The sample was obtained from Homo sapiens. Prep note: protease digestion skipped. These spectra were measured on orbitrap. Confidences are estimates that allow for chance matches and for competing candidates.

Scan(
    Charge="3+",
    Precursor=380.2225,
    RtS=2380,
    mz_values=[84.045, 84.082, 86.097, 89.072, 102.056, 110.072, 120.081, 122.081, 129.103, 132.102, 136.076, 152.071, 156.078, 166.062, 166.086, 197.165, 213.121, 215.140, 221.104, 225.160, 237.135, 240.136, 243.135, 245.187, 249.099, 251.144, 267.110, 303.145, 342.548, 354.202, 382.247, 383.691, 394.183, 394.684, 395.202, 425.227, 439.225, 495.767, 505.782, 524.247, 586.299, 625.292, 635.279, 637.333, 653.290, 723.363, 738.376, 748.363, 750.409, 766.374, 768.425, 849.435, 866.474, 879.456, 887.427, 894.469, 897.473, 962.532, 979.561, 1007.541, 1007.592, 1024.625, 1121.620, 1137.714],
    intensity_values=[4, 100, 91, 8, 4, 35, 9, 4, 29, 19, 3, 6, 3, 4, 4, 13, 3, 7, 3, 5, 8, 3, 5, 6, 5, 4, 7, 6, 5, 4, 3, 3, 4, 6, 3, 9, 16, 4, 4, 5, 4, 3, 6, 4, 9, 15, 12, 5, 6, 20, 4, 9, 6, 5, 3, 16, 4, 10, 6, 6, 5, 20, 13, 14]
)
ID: KLEEKEHLL (99%)
Molecular formula: C51H87N13O16
Calculated mass: 1137.6394 Da
Precursor mass error: +5.5 ppm
From protein: E3 ubiquitin-protein ligase BRE1A (RNF20, Q5VTR2)
Protein positions: 804-812
Species: Homo sapiens
Stretches of unproven order: E4-E6
Fragment matches: imm(E-H2O) (84.045) | imm(K-NH3) (84.082) | imm(L/I) (86.097) | imm(E) (102.056) | imm(H) (110.072) | y1 (132.102) | b2-NH3 (225.160) | y2 (245.187) | b3-NH3 (354.202) | y3 (382.247) | int(KEH) (395.202) | b7-NH3++ (439.225) | b8-NH3++ (495.767) | y8++ (505.782) | int(EKEH) (524.247) | y6-H2O (750.409) | y6 (768.425) | a7 (866.474) | y7-H2O (879.456) | b7 (894.469) | y7 (897.473)